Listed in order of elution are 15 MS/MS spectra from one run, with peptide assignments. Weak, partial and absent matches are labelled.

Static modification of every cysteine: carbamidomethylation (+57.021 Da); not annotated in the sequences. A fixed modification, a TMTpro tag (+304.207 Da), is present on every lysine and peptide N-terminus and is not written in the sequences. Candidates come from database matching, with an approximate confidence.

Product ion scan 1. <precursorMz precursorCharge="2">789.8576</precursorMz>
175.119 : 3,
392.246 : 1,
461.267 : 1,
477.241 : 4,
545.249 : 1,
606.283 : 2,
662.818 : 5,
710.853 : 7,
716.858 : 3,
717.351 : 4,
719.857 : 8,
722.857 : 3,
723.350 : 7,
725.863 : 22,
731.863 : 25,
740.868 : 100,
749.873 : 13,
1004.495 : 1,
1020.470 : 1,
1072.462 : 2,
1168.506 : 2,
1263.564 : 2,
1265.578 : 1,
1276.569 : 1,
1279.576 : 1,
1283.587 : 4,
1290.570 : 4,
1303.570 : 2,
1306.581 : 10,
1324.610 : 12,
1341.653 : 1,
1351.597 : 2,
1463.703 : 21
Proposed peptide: SS[Phospho]EREESQSR
Certainty: 0.98
Formula: C52[13C]7H101N18[15N]2O28P
Precursor error: -0.1 ppm
Order not fixed by the main ion series: E3-E5, S7-S9
Ion assignments:
mz,ion
175.119,y1
392.246,b1
461.267,b2-H3PO4
477.241,y4
545.249,y9-H3PO4 2+
606.283,y5
740.868,precursor-H3PO4 2+
1004.495,b6-H3PO4
1020.470,y8

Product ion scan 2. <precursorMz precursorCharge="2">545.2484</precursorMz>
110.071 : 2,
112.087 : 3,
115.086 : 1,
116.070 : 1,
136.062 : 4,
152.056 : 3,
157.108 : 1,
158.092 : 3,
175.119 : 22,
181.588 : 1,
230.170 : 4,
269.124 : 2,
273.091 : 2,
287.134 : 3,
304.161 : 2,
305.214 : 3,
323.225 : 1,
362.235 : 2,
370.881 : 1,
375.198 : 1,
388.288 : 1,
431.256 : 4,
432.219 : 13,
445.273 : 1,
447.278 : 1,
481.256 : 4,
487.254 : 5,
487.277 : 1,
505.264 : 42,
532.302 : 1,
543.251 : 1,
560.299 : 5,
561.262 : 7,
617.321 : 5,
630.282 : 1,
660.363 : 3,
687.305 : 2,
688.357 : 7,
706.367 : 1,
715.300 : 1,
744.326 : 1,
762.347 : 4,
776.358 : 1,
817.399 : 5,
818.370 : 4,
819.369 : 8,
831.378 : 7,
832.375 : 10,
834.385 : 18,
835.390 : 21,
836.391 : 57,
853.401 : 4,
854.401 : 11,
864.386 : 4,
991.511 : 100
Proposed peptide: GS[Phospho]EGAER
Certainty: 0.99
Formula: C34[13C]7H70N11[15N]2O19P
Precursor error: -0.1 ppm
Order not fixed by the main ion series: none
Ion assignments:
mz,ion
112.087,Imm-R-NH3
157.108,y1-H2O
158.092,y1-NH3
175.119,y1
287.134,y2-NH3
304.161,y2
305.214,tag ion
362.235,b1
375.198,y3
431.256,b2-H3PO4
432.219,y4
543.251,y5-H2O
560.299,b3-H3PO4
561.262,y5
617.321,b4-H3PO4
630.282,a3
687.305,a4
688.357,b5-H3PO4
715.300,b4
817.399,b6-H3PO4

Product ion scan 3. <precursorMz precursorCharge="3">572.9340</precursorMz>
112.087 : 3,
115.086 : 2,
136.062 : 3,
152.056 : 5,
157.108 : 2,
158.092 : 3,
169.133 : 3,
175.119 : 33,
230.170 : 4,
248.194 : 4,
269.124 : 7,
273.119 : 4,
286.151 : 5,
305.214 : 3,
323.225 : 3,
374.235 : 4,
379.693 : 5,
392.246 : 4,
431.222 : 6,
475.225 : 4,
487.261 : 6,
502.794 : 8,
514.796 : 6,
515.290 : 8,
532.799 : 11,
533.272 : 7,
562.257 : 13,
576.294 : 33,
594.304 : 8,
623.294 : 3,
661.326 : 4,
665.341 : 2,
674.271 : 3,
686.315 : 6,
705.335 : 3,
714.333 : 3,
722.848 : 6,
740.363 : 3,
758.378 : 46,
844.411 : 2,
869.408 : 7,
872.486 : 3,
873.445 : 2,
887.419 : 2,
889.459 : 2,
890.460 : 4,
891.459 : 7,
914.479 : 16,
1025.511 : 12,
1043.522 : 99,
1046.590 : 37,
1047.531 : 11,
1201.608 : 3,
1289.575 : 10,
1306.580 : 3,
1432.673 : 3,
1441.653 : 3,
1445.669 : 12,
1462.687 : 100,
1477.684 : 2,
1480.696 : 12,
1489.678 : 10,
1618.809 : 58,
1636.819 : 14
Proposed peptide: S[Phospho]SDERPVSGQDR
Certainty: 0.65
Not ruled out: SS[Phospho]DERPVSGQDR, 0.35
These differ only in where the modification sits.
Ion assignments (first sequence):
mz,ion
112.087,Imm-R-NH3
157.108,y1-H2O
158.092,y1-NH3
175.119,y1
273.119,y2-NH3
286.151,internal-ER
305.214,tag ion
379.693,y7 2+
431.222,b5-H3PO4 2+
475.225,y4
562.257,y5
576.294,b3-H3PO4
623.294,y11 2+
661.326,y6
665.341,b10-H3PO4 2+
674.271,b3
705.335,b4-H3PO4
714.333,b10 2+
722.848,b11-H3PO4 2+
740.363,y7-H2O
758.378,y7
914.479,y8
1025.511,y9-H2O
1043.522,y9
1201.608,b9-H3PO4

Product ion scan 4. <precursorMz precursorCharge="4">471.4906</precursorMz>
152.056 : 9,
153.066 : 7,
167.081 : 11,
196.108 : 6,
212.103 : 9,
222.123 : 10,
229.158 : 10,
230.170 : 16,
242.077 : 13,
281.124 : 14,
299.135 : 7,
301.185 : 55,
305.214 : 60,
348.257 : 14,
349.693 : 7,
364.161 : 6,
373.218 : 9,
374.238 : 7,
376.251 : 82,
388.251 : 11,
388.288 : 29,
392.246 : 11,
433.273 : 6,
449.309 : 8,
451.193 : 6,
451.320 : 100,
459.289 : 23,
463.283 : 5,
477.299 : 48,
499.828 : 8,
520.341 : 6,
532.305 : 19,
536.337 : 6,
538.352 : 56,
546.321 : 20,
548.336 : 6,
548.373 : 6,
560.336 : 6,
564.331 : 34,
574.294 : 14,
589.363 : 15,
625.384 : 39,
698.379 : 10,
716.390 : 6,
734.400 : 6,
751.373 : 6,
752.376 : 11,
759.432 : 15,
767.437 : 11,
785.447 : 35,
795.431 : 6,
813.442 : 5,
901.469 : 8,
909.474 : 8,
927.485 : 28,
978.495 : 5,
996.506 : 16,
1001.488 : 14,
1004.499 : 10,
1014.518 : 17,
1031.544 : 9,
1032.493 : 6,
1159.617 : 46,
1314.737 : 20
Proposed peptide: ATSTS[Phospho]PNSQSSK
Certainty: 0.75
Not ruled out: ATST[Phospho]SPNSQSSK, 0.15; ATSTSPNS[Phospho]QSSK, 0.05
These differ only in where the modification sits.
Ion assignments (first sequence):
mz,ion
281.124,internal-PNS-H2O
299.135,internal-PNS
305.214,tag ion
348.257,a1
376.251,b1
449.309,a2
451.320,y1
459.289,b2-H2O
477.299,b2
520.341,y2-H2O
536.337,a3
538.352,y2
546.321,b3-H2O
564.331,b3
625.384,y3
734.400,b5-H3PO4

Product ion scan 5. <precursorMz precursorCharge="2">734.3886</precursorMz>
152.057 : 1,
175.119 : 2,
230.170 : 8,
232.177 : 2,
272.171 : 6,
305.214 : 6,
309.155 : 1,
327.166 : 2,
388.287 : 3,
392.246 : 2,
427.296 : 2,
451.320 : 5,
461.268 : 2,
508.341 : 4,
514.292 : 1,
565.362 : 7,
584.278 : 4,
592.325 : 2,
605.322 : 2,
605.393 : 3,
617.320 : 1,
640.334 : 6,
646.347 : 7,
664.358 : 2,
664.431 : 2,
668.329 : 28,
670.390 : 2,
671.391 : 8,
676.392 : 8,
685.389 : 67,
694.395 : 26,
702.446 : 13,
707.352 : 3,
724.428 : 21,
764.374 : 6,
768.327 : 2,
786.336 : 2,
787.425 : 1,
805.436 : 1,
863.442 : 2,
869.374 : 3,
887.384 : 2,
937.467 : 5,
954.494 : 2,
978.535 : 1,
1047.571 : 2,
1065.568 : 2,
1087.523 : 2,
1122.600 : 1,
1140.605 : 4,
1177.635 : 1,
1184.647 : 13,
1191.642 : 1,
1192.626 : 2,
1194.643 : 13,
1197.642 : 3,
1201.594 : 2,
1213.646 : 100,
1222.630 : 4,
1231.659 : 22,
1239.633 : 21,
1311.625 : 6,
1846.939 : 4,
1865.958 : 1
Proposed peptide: SS[Phospho]SSAVGGK
Certainty: 0.45
Not ruled out: SSS[Phospho]SAVGGK, 0.35; SSSS[Phospho]AVGGK, 0.10
These differ only in where the modification sits.
Ion assignments (first sequence):
mz,ion
305.214,tag ion
392.246,b1
451.320,y1
461.268,b2-H3PO4
508.341,y2
565.362,y3
664.431,y4
786.336,b5-H2O
805.436,b6-H3PO4

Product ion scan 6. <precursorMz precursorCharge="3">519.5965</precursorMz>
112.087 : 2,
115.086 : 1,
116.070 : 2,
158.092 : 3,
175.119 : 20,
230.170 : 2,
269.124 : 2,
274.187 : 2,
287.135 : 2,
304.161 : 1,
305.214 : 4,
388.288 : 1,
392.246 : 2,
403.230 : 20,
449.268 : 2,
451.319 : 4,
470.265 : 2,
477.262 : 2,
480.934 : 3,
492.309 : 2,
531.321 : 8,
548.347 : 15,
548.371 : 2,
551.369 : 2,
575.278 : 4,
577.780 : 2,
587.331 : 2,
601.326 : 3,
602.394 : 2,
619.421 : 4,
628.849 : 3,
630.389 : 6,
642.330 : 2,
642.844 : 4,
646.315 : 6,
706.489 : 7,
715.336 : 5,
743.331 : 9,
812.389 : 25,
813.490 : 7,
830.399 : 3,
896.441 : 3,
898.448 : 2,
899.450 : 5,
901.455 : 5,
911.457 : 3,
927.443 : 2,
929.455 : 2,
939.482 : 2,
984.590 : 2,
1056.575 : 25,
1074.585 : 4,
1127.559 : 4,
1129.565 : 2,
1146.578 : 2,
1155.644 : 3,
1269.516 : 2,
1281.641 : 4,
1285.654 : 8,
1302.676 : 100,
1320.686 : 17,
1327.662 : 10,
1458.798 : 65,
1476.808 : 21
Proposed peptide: SRVPS[Phospho]AGDVER
Certainty: 0.99
Formula: C55[13C]7H107N18[15N]2O24P
Precursor error: -0.2 ppm
Order not fixed by the main ion series: V3-S5, G7-D8
Ion assignments:
mz,ion
112.087,Imm-R-NH3
158.092,y1-NH3
175.119,y1
287.135,y2-NH3
304.161,y2
305.214,tag ion
392.246,b1
403.230,y3
531.321,b2-NH3
548.347,b2
575.278,y5
577.780,b8 2+
619.421,a3
630.389,b3-NH3
642.844,b10-H3PO4 2+
646.315,y6
715.336,y7-H3PO4
812.389,y8-H3PO4
813.490,b5-H3PO4
1056.575,b8-H3PO4
1155.644,b9-H3PO4

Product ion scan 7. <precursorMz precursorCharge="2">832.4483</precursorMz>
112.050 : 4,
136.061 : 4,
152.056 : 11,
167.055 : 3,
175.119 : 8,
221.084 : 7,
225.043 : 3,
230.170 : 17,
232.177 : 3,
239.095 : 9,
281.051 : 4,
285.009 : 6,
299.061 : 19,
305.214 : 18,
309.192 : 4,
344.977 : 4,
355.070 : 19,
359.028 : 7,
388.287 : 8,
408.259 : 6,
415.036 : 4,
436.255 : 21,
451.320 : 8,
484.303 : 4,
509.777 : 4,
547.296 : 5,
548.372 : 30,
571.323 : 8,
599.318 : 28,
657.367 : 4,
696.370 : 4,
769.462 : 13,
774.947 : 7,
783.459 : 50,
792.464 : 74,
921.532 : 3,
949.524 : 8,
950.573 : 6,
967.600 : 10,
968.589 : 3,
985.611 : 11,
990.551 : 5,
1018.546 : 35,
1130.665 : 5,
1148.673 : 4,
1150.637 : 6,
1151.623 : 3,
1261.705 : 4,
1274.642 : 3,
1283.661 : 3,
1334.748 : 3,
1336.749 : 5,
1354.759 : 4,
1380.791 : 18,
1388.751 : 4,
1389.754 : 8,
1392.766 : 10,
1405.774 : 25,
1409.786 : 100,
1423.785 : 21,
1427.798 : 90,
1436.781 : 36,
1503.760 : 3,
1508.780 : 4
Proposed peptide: MYPPRS[Phospho]PK
Certainty: 0.99
Formula: C60[13C]14H121N14[15N]4O20PS
Precursor error: +0.4 ppm
Order not fixed by the main ion series: P4-R5
Ion assignments:
mz,ion
305.214,tag ion
408.259,a1
436.255,b1
451.320,y1
484.303,y6-H3PO4 2+
509.777,b6-H3PO4 2+
548.372,y2
571.323,a2
599.318,b2
696.370,b3
783.459,precursor-H3PO4 2+
921.532,a5
949.524,b5
967.600,y6-H3PO4
1018.546,b6-H3PO4
1130.665,y7-H3PO4

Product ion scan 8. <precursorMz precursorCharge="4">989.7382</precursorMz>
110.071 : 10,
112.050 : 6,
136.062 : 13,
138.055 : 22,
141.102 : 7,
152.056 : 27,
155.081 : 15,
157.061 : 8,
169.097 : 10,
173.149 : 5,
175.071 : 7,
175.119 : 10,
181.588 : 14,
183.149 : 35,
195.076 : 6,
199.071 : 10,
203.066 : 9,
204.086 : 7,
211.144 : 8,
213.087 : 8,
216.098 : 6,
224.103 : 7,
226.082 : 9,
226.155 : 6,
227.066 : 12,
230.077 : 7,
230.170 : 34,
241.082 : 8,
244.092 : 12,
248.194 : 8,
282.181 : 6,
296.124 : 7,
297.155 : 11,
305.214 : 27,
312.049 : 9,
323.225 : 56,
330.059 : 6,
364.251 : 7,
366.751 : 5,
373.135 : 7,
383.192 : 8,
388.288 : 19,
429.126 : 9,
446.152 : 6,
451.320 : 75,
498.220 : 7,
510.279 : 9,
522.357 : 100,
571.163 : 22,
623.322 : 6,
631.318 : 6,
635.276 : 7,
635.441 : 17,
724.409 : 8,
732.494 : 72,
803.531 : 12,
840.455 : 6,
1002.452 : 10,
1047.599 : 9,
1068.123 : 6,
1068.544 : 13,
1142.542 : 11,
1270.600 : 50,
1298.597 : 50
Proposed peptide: S[Phospho]DNEETLGRPAQPPNAGESPHSPGVEDAPIAK
Certainty: 0.30
Not ruled out: SDNEETLGRPAQPPNAGESPHS[Phospho]PGVEDAPIAK, 0.10; SDNEET[Phospho]LGRPAQPPNAGESPHSPGVEDAPIAK, 0.10; SDNEETLGRPAQPPNAGES[Phospho]PHSPGVEDAPIAK, 0.05
These differ only in where the modification sits.
Ion assignments (first sequence):
mz,ion
110.071,Imm-H
282.181,internal-API
297.155,internal-PAQ
305.214,tag ion
366.751,y4 2+
373.135,internal-NEE
383.192,internal-PGVE
451.320,y1
498.220,internal-PGVED
522.357,y2
635.441,y3
732.494,y4
803.531,y5
1047.599,y7

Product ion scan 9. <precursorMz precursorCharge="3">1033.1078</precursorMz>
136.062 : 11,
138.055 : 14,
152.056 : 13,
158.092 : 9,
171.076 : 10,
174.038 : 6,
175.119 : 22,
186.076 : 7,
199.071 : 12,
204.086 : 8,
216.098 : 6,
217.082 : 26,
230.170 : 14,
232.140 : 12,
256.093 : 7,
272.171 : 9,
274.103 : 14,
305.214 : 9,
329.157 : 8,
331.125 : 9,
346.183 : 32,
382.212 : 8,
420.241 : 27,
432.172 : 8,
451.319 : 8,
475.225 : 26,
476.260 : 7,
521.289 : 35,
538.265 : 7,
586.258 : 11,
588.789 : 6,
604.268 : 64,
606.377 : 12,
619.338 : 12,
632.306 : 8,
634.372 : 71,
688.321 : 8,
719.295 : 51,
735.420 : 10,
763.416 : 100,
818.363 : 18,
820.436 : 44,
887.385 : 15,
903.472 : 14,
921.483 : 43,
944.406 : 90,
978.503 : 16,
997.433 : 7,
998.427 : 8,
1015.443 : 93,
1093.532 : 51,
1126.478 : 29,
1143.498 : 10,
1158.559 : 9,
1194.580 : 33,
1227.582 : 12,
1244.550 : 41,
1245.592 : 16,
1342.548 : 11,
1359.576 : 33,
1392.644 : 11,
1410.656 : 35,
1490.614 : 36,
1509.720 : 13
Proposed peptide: DTLEGTGDTSEVMDTQAGS[Phospho]VDEENGR
Certainty: 0.99
Formula: C113[13C]7H195N32[15N]2O57PS
Precursor error: -0.8 ppm
Order not fixed by the main ion series: S10-E11, M13-S19
Ion assignments:
mz,ion
158.092,y1-NH3
175.119,y1
199.071,internal-DT-H2O
216.098,internal-GTG
217.082,internal-DT
232.140,y2
256.093,internal-TGD-H2O
274.103,internal-TGD
305.214,tag ion
329.157,y3-NH3
331.125,internal-GTGD
346.183,y3
420.241,b1
475.225,y4
521.289,b2
586.258,y5-H2O
604.268,y5
606.377,a3
634.372,b3
719.295,y6
735.420,a4
763.416,b4
818.363,y7
820.436,b5
887.385,y8-H3PO4
903.472,b6-H2O
921.483,b6
944.406,y9-H3PO4
978.503,b7
1015.443,y10-H3PO4
1093.532,b8
1143.498,y11-H3PO4
1194.580,b9
1244.550,y12-H3PO4
1359.576,y13-H3PO4
1392.644,b11-H2O
1410.656,b11
1490.614,y14-H3PO4
1509.720,b12

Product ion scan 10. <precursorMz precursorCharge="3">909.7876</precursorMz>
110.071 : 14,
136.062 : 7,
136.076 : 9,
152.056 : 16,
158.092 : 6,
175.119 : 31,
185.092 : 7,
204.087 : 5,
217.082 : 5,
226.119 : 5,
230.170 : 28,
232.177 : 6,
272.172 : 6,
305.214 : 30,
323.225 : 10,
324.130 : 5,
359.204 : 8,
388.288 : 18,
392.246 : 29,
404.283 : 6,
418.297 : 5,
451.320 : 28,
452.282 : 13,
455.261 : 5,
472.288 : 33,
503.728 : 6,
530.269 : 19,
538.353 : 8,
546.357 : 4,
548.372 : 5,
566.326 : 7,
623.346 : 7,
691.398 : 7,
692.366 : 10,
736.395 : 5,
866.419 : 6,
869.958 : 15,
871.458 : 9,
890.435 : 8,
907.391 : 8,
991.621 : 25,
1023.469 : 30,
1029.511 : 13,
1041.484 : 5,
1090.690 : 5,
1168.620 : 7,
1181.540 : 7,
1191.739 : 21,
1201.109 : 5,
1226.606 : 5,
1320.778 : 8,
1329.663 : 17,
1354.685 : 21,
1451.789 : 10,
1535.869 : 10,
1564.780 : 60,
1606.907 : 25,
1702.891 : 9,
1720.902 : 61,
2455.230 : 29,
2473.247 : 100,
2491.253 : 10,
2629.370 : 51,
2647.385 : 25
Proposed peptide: FNGS[Phospho]SEDASQETVSKPSLR
Certainty: 0.70
Not ruled out: FNGSS[Phospho]EDASQETVSKPSLR, 0.30
These differ only in where the modification sits.
Ion assignments (first sequence):
mz,ion
158.092,y1-NH3
175.119,y1
305.214,tag ion
452.282,b1
455.261,y4-NH3
472.288,y4
566.326,b2
623.346,b3
692.366,b4-H3PO4
991.621,y6
1023.469,b7-H3PO4
1090.690,y7
1181.540,b9-H3PO4
1191.739,y8
1320.778,y9
1535.869,y11
1606.907,y12

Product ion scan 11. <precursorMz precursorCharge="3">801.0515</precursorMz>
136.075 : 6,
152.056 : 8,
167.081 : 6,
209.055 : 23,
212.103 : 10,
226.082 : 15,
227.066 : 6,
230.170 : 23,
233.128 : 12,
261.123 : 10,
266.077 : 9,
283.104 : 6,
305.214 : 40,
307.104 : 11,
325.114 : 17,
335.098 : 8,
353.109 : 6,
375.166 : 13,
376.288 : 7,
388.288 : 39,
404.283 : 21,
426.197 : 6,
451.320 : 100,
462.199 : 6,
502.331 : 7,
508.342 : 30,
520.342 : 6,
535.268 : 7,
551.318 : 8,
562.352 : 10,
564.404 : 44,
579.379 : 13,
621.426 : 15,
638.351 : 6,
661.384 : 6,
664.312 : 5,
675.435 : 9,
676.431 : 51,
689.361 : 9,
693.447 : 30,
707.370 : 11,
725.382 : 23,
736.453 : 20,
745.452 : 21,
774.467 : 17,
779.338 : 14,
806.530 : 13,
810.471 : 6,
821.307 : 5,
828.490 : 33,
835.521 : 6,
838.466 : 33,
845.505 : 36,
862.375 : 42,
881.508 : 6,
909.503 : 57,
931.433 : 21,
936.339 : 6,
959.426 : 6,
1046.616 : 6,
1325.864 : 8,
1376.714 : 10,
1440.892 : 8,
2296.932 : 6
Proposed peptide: DDEDT[Phospho]PPNSPNVDLGK
Certainty: 0.80
Not ruled out: DDEDTPPNS[Phospho]PNVDLGK, 0.20
These differ only in where the modification sits.
Ion assignments (first sequence):
mz,ion
305.214,tag ion
426.197,internal-PNVD
451.320,y1
508.342,y2
535.268,b2
621.426,y3
664.312,b3
736.453,y4
779.338,b4
835.521,y5
862.375,b5-H3PO4
959.426,b6-H3PO4
1046.616,y7

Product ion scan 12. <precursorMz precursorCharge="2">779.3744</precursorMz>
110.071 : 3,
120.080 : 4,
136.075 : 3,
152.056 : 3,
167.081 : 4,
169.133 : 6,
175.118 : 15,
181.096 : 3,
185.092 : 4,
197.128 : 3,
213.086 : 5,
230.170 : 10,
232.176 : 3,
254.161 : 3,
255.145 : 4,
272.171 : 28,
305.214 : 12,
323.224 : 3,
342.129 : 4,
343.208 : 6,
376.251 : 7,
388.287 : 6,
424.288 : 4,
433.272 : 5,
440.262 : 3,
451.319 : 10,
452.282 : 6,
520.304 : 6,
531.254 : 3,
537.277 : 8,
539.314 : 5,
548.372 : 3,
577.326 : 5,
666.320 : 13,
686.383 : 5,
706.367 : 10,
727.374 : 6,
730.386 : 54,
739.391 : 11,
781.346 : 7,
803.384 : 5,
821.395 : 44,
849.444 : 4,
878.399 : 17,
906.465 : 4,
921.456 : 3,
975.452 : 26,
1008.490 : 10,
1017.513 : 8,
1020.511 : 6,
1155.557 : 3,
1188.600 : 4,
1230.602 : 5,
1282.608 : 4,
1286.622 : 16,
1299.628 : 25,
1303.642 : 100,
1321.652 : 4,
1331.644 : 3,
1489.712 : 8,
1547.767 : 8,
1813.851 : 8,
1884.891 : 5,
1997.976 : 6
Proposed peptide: FSFYGNVS[Phospho]PR
Certainty: 0.99
Formula: C63[13C]7H102N15[15N]2O21P
Precursor error: -0.4 ppm
Order not fixed by the main ion series: V7-S8
Ion assignments:
mz,ion
120.080,Imm-F
136.075,Imm-Y
175.118,y1
254.161,y2-H2O
255.145,y2-NH3
272.171,y2
305.214,tag ion
424.288,a1
440.262,y4-H3PO4
452.282,b1
539.314,b2
686.383,b3
730.386,precursor-H3PO4 2+
849.444,b4
906.465,b5
921.456,y8-H3PO4
1008.490,y9-H3PO4
1020.511,b6
1188.600,b8-H3PO4

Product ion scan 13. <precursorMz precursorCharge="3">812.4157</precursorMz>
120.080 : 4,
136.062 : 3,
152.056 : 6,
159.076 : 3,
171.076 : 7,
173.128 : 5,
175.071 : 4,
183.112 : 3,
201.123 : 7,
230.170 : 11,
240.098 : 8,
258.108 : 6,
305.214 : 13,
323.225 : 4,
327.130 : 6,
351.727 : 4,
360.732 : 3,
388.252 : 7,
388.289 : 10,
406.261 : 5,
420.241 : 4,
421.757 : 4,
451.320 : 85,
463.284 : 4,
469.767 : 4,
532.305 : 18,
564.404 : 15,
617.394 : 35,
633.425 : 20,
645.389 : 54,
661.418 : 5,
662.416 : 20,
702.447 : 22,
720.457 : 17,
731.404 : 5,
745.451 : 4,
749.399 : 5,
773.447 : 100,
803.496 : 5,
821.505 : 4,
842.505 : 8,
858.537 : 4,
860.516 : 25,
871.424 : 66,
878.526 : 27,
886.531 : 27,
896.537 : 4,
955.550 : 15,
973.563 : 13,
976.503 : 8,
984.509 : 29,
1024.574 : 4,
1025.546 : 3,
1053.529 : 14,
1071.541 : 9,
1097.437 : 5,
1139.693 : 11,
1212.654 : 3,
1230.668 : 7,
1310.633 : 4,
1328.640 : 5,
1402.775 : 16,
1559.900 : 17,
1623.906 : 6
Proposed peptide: TGS[Phospho]LQLSSTSIGTSS[Phospho]LK
Certainty: 0.98
Formula: C85[13C]14H175N21[15N]4O40P2
Precursor error: -0.1 ppm
Order not fixed by the main ion series: S3-Q5, S8-I11, G12-S14
Ion assignments:
mz,ion
159.076,internal-GT
173.128,internal-LS-CO
175.071,internal-SS
183.112,internal-LS-H2O
201.123,internal-LS
305.214,tag ion
360.732,y4-H3PO4 2+
406.261,b1
451.320,y1
463.284,b2
532.305,b3-H3PO4
564.404,y2
633.425,y3-H3PO4
645.389,b4-H3PO4
720.457,y4-H3PO4
731.404,y3
773.447,b5-H3PO4
821.505,y5-H3PO4
871.424,b5
878.526,y6-H3PO4
886.531,b6-H3PO4
973.563,b7-H3PO4
976.503,y6
984.509,b6
1053.529,b7-H2O
1071.541,b7
1328.640,b10-H2O

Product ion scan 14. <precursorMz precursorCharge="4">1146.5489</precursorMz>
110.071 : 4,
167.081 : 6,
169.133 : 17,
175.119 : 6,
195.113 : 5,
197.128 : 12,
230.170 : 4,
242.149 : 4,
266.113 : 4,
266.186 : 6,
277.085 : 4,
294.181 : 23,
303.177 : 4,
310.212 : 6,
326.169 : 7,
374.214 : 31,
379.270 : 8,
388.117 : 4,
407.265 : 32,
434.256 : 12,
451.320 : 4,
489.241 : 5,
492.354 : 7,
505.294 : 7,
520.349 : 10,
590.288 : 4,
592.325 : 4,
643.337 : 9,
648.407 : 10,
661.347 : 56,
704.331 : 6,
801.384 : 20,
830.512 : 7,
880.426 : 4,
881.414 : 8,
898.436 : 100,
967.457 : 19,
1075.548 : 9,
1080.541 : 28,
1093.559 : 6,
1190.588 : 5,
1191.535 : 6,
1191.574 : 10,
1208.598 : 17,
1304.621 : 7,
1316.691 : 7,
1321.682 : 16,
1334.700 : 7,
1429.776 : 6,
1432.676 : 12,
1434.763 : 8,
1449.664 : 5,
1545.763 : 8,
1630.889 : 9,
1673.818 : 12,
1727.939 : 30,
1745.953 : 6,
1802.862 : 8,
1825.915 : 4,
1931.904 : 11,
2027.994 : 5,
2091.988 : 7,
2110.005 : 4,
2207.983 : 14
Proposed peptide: EASS[Phospho]PPTHIQLQEEM[Oxidation]EPVEGPAPPVLIQLS[Phospho]PPNTDAGAR
Certainty: 0.98
Formula: C186[13C]7H311N49[15N]2O71P2S
Precursor error: +0.0 ppm
Order not fixed by the main ion series: S4-H8, M15-E16, P17-A22, P23-S30, G37-A38
Ion assignments:
mz,ion
110.071,Imm-H
169.133,internal-PV-CO
175.119,y1
195.113,internal-PP
197.128,internal-PV
242.149,internal-IQ
277.085,internal-EM[Oxidation]
294.181,internal-PPV
303.177,y3
310.212,internal-PVL
326.169,internal-EPV
374.214,y4
407.265,internal-PPVL
434.256,b1
489.241,y5
505.294,b2
520.349,internal-PPVLI
590.288,y6
592.325,b3
648.407,internal-PPVLIQ
661.347,b4-H3PO4
704.331,y7
801.384,y8
880.426,y9-H2O
881.414,y9-NH3
898.436,y9
967.457,y10-H3PO4
1080.541,y11-H3PO4
1093.559,b8-H3PO4
1191.535,b8
1208.598,y12-H3PO4
1304.621,b9
1321.682,y13-H3PO4
1334.700,b10-H3PO4
1432.676,b10
1434.763,y14-H3PO4
1545.763,b11
1630.889,y16-H3PO4
1673.818,b12
1727.939,y17-H3PO4
1802.862,b13
1825.915,y17
1931.904,b14
2110.005,b16-H3PO4
2207.983,b16

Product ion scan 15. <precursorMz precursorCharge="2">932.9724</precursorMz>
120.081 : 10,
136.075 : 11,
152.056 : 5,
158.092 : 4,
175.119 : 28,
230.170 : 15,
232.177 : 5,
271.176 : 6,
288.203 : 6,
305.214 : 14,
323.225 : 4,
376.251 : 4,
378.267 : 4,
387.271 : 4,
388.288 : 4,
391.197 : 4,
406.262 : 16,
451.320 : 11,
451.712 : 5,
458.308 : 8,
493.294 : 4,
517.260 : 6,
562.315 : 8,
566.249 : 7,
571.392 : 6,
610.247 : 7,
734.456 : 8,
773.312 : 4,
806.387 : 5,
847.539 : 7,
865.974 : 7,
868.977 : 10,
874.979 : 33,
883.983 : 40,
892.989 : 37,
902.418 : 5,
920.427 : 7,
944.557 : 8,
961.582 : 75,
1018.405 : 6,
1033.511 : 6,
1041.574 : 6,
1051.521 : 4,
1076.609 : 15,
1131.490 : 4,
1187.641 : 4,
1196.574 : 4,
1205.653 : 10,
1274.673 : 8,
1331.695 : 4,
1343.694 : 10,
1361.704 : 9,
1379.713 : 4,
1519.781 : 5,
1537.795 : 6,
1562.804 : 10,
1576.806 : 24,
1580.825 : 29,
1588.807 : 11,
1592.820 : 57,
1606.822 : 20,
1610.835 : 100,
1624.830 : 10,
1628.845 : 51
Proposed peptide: TSS[Phospho]EDNLYLAVLR
Certainty: 0.98
Formula: C72[13C]7H131N18[15N]2O29P
Precursor error: -0.1 ppm
Order not fixed by the main ion series: none
Ion assignments:
mz,ion
136.075,Imm-Y
158.092,y1-NH3
175.119,y1
271.176,y2-NH3
288.203,y2
305.214,tag ion
378.267,a1
387.271,y3
391.197,internal-NLY
406.262,b1
458.308,y4
493.294,b2
562.315,b3-H3PO4
571.392,y5
734.456,y6
806.387,b5-H3PO4
847.539,y7
883.983,precursor-H3PO4 2+
920.427,b6-H3PO4
944.557,y8-NH3
961.582,y8
1018.405,b6
1033.511,b7-H3PO4
1076.609,y9
1131.490,b7
1187.641,y10-H2O
1196.574,b8-H3PO4
1205.653,y10
1274.673,y11-H3PO4
1361.704,y12-H3PO4

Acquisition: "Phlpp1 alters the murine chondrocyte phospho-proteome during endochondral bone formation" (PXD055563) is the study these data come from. Organism(s): Mus musculus. Sample conditions: material: chondrocytes; extract: phosphopeptide enriched (Fe-NTA); fraction: 09. Digested with trypsin. Acquired on Orbitrap Fusion Lumos.